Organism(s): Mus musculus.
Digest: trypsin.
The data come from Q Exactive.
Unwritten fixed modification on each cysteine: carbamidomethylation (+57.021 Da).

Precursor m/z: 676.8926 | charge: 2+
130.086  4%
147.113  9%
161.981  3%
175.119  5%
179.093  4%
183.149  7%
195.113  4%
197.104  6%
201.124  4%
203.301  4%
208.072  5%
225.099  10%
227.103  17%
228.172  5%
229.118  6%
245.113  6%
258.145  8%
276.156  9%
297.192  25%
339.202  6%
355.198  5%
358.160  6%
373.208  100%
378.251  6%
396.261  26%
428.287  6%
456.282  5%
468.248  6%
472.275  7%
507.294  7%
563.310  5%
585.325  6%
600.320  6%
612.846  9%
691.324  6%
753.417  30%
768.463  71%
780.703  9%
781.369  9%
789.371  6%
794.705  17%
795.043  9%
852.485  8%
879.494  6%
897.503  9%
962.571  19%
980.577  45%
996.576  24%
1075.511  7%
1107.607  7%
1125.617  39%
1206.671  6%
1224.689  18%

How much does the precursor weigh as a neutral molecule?
Multiplying (m/z − 1.00728) by 2 gives a neutral mass of 1351.771 Da.

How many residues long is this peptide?
Length: 12 residues.

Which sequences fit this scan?
KVEVEPAKVPEK
Match probability: 99%
Could also be: none close

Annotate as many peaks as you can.
y3 = 373.208 | y7 = 768.463 | b9 = 980.577 | y10 = 1125.617 | b7 = 753.417 | internal PAKV = 396.261 | internal PAK = 297.192 | y9 = 996.576 | b9-H2O = 962.571 | y11 = 1224.689 | internal EP = 227.103 | y8 = 897.503 | y11 2+ = 612.846 | y1 = 147.113 | y2 = 276.156 | y2-H2O = 258.145 | y10-H2O = 1107.607 | y4 = 472.275 | a4 = 428.287 | b11 = 1206.671 | y8-H2O = 879.494 | b5 = 585.325 | b3-H2O = 339.202 | internal VE = 229.118 | internal EVE = 358.160 | b4 = 456.282 | y10 2+ = 563.310 | y3-H2O = 355.198 | b2 = 228.172 | y1-NH3 = 130.086 | internal VE-CO = 201.124

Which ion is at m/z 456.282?
The ion b4 accounts for m/z 456.282: the first 4 residues (KVEV), charge 1+.

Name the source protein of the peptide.
Titin (Ttn, A2ASS6), residues 10424 to 10435.